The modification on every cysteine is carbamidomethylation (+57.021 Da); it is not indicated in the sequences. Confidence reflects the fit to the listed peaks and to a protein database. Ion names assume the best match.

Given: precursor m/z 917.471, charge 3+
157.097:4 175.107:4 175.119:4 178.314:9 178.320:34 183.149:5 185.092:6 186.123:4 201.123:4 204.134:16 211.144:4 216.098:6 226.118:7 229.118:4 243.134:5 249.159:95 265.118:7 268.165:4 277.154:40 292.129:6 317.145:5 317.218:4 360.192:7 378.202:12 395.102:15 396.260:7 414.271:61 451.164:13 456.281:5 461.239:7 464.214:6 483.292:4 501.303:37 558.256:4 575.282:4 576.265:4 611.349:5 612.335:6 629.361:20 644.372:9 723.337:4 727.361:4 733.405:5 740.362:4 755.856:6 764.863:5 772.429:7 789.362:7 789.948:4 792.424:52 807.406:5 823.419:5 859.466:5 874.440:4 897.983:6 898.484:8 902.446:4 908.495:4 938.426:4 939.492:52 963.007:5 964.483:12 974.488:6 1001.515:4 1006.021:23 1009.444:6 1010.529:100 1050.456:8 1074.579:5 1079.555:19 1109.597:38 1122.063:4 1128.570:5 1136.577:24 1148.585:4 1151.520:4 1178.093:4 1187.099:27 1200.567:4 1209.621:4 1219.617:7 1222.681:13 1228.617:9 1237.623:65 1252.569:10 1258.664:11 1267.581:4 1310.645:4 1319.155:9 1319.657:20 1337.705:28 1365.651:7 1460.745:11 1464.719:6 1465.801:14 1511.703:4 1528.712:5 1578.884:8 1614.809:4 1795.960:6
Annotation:
m/z 204.13: y2
m/z 317.22: y3
m/z 414.27: y4
m/z 501.30: y5
m/z 629.36: y6
m/z 792.42: y7
m/z 939.49: y8
m/z 1010.53: y9
m/z 1109.60: y10
m/z 1222.68: y11
m/z 1337.71: y12
m/z 1465.80: y13
m/z 733.41: y13 2+
m/z 1578.88: y14
m/z 789.95: y14 2+
m/z 897.98: y16 2+
m/z 1006.02: y18 2+
m/z 1079.56: y19 2+
m/z 1136.58: y20 2+
m/z 1187.10: y21 2+
m/z 1237.62: y22 2+
m/z 1319.16: y23 2+
m/z 277.15: b2
m/z 378.20: b3
m/z 740.36: b6
m/z 1528.71: b13
m/z 764.86: b13 2+
m/z 186.12: y2-H2O
m/z 396.26: y4-H2O
m/z 483.29: y5-H2O
m/z 611.35: y6-H2O
m/z 612.34: y6-NH3
m/z 1178.09: y21-H2O 2+
m/z 1228.62: y22-H2O 2+
m/z 1310.65: y23-NH3 2+
m/z 360.19: b3-H2O
m/z 461.24: b4-H2O
m/z 575.28: b5-H2O
m/z 576.27: b5-NH3
m/z 723.34: b6-NH3
m/z 938.43: b8-H2O
m/z 1267.58: b11-H2O
m/z 755.86: b13-H2O 2+
m/z 249.16: a2
m/z 157.10: internal SP-CO
m/z 183.15: internal PL-CO
m/z 185.09: internal SP
m/z 201.12: internal DL-CO
m/z 211.14: internal PL
m/z 216.10: internal TN
m/z 229.12: internal DL
m/z 243.13: internal EL
m/z 265.12: internal YT
m/z 268.17: internal PLG
m/z 292.13: internal YQ
m/z 317.15: internal TTN
m/z 456.28: internal KDLV
m/z 464.21: internal TTNF
m/z 898.48: y16 2+ isotope
m/z 1319.66: y23 2+ isotope
Proposed peptides:
- LYTTNFSESELKDLVAFYQSPLGK	99%
Mods: none
Order not shown by the fragments: S7-E8, S9-E10, G23-K24

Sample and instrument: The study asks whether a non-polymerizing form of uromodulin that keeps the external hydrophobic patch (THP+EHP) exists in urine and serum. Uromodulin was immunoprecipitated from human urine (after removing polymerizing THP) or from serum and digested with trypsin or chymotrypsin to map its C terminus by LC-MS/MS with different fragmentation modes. The sample: organism: Homo sapiens; method: Orbitrap Fusion Lumos, trypsin digest, EThcD. The sample was digested using trypsin. Fragmentation | HCD.